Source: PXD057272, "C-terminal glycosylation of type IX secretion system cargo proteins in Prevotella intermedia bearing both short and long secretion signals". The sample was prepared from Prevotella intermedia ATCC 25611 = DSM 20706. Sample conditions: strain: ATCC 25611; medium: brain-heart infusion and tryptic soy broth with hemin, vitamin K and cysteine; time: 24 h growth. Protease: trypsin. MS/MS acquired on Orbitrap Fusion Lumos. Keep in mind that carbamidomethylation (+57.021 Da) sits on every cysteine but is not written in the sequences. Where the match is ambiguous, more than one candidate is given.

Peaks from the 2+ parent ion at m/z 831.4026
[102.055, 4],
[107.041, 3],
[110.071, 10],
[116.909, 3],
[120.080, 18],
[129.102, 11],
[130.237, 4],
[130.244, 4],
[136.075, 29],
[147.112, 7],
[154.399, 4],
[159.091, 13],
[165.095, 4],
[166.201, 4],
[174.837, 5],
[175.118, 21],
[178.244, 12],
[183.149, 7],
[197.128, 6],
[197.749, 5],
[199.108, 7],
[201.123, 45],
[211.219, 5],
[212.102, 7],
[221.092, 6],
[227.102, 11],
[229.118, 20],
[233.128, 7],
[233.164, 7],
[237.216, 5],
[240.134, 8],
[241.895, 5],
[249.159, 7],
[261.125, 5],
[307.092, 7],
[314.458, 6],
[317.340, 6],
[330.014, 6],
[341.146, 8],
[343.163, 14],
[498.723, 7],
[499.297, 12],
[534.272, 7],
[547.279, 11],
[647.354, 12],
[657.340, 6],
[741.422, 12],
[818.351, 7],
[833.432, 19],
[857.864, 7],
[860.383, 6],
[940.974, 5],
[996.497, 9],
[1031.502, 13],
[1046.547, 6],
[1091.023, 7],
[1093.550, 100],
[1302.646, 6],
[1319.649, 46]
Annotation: y1 +R = 175.118, y4 +EMV = 534.272, y5 +L = 647.354, y6 +W = 833.432, y7 +Y = 996.497, y8 +P = 1093.550, y8^2 = 547.279, y10 +PE = 1319.649, b2 +DI = 229.118, b3 +N = 343.163, a2 = 201.123, int PE-CO = 199.108, int NP = 212.102, int PE = 227.102, int PY-CO = 233.128, int PY = 261.125, int NPE = 341.146, immonium E = 102.055, immonium Y = 136.075, immonium W = 159.091
Suggested sequence: DINPEPYWLEMVR
Estimated confidence: very strong
Mods: none | Molecular formula: C76H112N18O22S | Theoretical neutral mass: 1660.7919 Da | Precursor error: -0.8 ppm | Share of listed intensity explained: 60% | Bonds covered: 8 of 12 | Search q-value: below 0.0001 | Precursor neutral mass: 1660.791 Da | Residues whose order the peaks leave open: D1-I2, P4-E5, E10-V12